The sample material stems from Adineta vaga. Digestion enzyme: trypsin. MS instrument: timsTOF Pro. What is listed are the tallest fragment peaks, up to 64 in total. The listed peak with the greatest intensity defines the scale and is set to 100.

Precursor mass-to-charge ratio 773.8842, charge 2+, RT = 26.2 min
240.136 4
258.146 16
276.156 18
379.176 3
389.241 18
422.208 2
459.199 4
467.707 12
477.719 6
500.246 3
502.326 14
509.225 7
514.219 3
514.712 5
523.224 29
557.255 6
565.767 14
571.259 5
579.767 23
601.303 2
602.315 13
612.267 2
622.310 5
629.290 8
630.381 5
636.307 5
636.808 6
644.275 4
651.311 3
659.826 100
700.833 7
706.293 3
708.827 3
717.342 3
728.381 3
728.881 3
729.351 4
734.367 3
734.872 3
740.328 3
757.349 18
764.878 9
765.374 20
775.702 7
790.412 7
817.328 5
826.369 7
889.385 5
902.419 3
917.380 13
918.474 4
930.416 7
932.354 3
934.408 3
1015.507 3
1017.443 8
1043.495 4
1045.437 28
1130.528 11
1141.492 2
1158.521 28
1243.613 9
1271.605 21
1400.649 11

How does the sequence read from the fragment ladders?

The precursor, m/z 773.8842 with charge state 2+, has neutral mass 1545.754 Da.

Reading the y ions from the C-terminus, with water plus a proton (19.018) as the start:
y2 276.156: +257.138 = maybe E + K, or R + T; order not shown
y3 389.241: +113.085 = L/I
y4 502.326: +113.085 = L/I
y5 630.381: +128.055 = Q
y6 790.412: +160.031 = C(+57.02)
y7 918.474: +128.062 = Q
Last y ion to whole peptide (MH+): 628.29 = a gap that this step does not resolve

With a proton (1.007) as the starting point, the b ladder from the N-terminus reads:
b? 500.246: +499.239 = a gap that this step does not resolve
b? 629.290: +129.044 = E
b? 757.349: +128.059 = Q
b? 917.380: +160.031 = C(+57.02)
b? 1045.437: +128.057 = Q
b? 1158.521: +113.084 = L/I
b? 1271.605: +113.084 = L/I
b? 1400.649: +129.044 = E
Remainder from the last b ion to MH+ minus water: 128.10 = K

Putting the steps together: (499.239 Da)EQC[+57.0215]QLLEK. This is not a full sequence. I and L are not distinguished.

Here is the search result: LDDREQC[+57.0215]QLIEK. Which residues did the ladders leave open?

499.239 Da is LDDR, whose residues add up to 499.239.
Calculated mass 1545.746 Da; observed 1545.754 Da.

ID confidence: firm, 99%
Identified fragments: y2-H2O at 258.15; y2 at 276.16; b6(2+) at 379.18; y3 at 389.24; b7(2+) at 459.20; b4 at 500.25; y4 at 502.33; b8-H2O(2+) at 514.22; b8-NH3(2+) at 514.71; b8(2+) at 523.22; b9-NH3(2+) at 571.26; b9(2+) at 579.77; y9(2+) at 602.32; b5-NH3 at 612.27; b5 at 629.29; y5 at 630.38; b10(2+) at 636.31; b10(2+) iso1 at 636.81; y10-NH3(2+) at 651.31; y10(2+) at 659.83; b11(2+) at 700.83; y11-NH3(2+) at 708.83; y11(2+) at 717.34; a6 at 729.35; b6-NH3 at 740.33; b6 at 757.35; p-H2O(2+) at 764.88; p-NH3(2+) at 765.37; y6 at 790.41; a7 at 889.39; b7 at 917.38; y7 at 918.47; a8 at 1017.44; b8 at 1045.44; a9 at 1130.53; b9-NH3 at 1141.49; b9 at 1158.52; a10 at 1243.61; b10 at 1271.61; b11 at 1400.65